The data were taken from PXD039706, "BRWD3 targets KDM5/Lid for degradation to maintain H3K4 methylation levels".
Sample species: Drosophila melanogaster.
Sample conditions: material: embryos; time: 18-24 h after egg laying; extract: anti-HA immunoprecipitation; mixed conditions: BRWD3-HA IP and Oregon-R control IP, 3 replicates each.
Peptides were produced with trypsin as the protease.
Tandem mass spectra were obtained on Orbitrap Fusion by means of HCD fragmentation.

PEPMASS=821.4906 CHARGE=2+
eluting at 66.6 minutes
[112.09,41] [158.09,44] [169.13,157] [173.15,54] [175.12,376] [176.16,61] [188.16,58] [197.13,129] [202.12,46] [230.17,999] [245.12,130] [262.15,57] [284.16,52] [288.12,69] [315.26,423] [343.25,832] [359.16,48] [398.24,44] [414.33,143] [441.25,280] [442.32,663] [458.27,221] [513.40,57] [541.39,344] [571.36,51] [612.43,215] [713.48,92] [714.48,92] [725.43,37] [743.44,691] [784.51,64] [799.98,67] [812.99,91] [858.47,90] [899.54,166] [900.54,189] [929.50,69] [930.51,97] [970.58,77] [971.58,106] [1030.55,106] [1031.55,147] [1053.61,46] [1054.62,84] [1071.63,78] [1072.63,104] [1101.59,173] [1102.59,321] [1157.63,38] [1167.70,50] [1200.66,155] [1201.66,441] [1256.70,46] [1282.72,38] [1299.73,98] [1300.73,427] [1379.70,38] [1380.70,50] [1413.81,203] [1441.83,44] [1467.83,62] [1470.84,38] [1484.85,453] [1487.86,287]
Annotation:
mz,ion
175.12,y1 +R
262.15,y2 +S
458.27,y4 +PV
571.36,y5 +L
743.44,y7 +AT
858.47,y8 +D
929.50,y9 +A
1030.55,y10 +T
1101.59,y11 +A
1200.66,y12 +V
1299.73,y13 +V
343.25,b1 +[TMT6plex]-L
442.32,b2 +V
541.39,b3 +V
612.43,b4 +A
713.48,b5 +T
784.51,b6 +A
899.54,b7 +D
970.58,b8 +A
1071.63,b9 +T
158.09,y1-NH3
245.12,y2-NH3
441.25,y4-NH3
725.43,y7-H2O
1053.61,b9-H2O
315.26,a1
414.33,a2
513.40,a3
169.13,PV-CO internal
197.13,PV internal
284.16,PVS internal
288.12,TAD internal
359.16,ATAD internal
112.09,Imm-R-NH3
230.17,tag ion
900.54,b7 iso1
1072.63,b9 iso1
Interpretation: [TMT6plex]-LVVATADATLPVSR
How sure: confident, 99%
PTMs: a TMT 6/10/11-plex tag on the N-terminus
Elemental formula: C70[13C]4H129N18[15N]O22
Theoretical neutral mass: 1640.9664 Da
Intensity explained: 68%
Source protein: AT02348p (UQCR-C2, Q9VV75)
Residues: 41-54
Organism: Drosophila melanogaster
Order taken from the database: P11-V12